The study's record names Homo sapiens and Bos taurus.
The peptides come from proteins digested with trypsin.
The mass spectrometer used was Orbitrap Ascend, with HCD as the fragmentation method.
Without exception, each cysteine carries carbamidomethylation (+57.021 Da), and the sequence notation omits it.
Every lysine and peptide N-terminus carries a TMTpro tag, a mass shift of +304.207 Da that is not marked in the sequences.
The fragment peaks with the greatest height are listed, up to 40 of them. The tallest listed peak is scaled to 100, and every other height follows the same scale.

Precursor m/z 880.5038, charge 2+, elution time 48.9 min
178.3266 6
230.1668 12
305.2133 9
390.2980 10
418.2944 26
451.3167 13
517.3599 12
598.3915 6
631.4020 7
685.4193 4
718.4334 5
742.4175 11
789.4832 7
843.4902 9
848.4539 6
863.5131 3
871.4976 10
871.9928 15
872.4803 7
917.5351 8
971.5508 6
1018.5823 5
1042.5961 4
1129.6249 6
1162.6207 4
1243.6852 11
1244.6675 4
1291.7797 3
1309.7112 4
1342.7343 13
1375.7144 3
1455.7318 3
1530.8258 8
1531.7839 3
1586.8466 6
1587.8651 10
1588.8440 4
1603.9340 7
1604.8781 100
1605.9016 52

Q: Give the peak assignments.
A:
451.32	y1 +K
598.39	y2 +F
685.42	y3 +S
843.49	y5 +TG
971.55	y6 +Q
1042.60	y7 +A
1129.62	y8 +S
1342.73	y10 +VN
418.29	b1 +I
517.36	b2 +V
631.40	b3 +N
718.43	b4 +S
789.48	b5 +A
917.54	b6 +Q
1018.58	b7 +T
1162.62	b9 +GS
1309.71	b10 +F
390.30	a1
871.50	prec-H2O^2+
871.99	prec-NH3^2+
305.21	whole tag

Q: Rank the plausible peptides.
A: IVNSAQTGSFK
Reliability: 0.99

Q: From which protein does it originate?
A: ATP synthase F(0) complex subunit g, mitochondrial (ATP5MG, O75964, Homo sapiens), residues 56 to 66.

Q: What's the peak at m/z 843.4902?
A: m/z 843.4902 represents y5, namely the last 5 residues (TGSFK), charge 1+.